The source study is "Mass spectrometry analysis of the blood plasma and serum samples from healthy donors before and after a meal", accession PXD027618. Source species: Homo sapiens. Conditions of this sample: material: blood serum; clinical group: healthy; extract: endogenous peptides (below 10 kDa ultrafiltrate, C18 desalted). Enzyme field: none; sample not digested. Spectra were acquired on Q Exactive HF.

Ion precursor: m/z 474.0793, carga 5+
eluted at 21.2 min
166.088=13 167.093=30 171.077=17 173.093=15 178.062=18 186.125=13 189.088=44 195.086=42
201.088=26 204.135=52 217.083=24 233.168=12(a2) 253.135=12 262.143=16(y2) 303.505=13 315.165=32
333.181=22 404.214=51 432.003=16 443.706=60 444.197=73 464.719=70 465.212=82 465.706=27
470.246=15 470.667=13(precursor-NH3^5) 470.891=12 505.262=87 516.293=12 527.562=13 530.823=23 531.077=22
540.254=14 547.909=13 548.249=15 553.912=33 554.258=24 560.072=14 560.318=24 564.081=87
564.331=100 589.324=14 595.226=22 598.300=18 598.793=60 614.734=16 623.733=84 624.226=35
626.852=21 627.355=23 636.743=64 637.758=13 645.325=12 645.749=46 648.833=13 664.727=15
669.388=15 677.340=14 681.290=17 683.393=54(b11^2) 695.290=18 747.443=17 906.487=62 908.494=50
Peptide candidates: {"IFRPKHTRISELKAEAVKKD": "uncertain, 60%"}
Precursor neutral mass: 2365.360 Da